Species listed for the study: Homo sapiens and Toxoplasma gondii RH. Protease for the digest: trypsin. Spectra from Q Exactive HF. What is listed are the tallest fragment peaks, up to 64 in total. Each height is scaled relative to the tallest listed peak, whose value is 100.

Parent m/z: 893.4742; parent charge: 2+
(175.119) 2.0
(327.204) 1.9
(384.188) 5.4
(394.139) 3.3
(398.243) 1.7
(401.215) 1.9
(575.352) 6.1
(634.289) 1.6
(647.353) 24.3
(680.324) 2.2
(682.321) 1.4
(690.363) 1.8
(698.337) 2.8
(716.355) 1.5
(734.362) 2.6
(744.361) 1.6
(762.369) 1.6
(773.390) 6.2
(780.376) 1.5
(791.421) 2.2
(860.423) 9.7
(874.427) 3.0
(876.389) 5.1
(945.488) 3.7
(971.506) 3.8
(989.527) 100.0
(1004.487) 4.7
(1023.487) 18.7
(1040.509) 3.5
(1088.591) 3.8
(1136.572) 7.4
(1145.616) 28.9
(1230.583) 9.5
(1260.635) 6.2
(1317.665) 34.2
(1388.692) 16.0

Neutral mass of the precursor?
Neutral mass = 2 × (m/z − 1.00728) = 1784.934 Da.

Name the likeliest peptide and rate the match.
1) LVNAAGDGVPTTDTTVVR [0.99]

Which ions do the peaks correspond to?
* 175.119 = y1
* 575.352 = y5
* 791.421 = y7
* 989.527 = y9
* 1088.591 = y10
* 1145.616 = y11
* 1260.635 = y12
* 1317.665 = y13
* 1388.692 = y14
* 327.204 = b3
* 398.243 = b4
* 698.337 = b8
* 971.506 = y9-H2O
* 680.324 = b8-H2O
* 780.376 = b9-NH3

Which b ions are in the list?
b3, b4 and b8.

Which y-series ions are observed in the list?
y1, y5, y7, y9, y10, y11, y12, y13 and y14.